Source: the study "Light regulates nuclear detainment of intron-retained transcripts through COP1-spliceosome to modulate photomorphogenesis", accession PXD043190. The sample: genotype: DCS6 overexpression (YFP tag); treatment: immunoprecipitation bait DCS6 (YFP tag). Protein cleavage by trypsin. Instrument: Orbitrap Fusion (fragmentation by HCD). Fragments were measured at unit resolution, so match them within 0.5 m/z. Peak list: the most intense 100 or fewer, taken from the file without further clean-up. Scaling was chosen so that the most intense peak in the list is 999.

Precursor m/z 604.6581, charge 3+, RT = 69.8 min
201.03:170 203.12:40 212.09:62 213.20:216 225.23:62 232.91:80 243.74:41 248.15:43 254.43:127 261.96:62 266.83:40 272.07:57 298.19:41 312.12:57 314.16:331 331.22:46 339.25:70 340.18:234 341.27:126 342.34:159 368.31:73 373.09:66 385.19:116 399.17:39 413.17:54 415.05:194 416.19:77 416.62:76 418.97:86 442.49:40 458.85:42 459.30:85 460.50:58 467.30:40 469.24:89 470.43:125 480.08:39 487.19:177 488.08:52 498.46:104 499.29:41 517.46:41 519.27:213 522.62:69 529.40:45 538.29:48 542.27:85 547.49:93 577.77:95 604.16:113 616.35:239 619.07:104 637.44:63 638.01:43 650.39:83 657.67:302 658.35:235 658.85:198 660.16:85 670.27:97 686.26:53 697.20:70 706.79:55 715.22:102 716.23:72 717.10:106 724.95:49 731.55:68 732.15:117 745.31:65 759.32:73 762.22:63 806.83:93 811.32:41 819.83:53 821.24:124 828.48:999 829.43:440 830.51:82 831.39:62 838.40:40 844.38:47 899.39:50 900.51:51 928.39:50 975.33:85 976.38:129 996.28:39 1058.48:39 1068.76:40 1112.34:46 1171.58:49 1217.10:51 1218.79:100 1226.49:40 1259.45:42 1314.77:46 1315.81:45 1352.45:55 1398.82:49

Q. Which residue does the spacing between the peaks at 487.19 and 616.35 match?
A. The difference is 129.16, which corresponds to glutamate (E), residue mass 129.04.

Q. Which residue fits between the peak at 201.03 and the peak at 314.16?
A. The difference is 113.13, which corresponds to leucine or isoleucine (L/I), residue mass 113.08.

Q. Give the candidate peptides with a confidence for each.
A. SLLALPGGQFPDEALQR
Estimated confidence: 99%

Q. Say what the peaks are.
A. 828.48 = y7, 829.43 = y7 iso1, 314.16 = b3, 657.67 = y12++, 616.35 = y5, 487.19 = y4, 201.03 = b2, 385.19 = b4, 498.46 = b5, 806.83 = y15++, 469.24 = y4-H2O, 975.33 = y8, 488.08 = y4 iso1, 1314.77 = y12, 1315.81 = y12 iso1, 499.29 = b5 iso1, 399.17 = y3-NH3

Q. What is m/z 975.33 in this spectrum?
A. The peak at m/z 975.33 is the ion y8, which here means the last 8 residues (FPDEALQR), charge 1+.

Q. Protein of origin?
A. Importin beta-like SAD2 (SAD2, F4IRR2), residues 855 to 871; number of other genes with the same peptide: 1.

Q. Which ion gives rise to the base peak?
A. The ion y7 accounts for m/z 828.48: the last 7 residues (PDEALQR), charge 1+.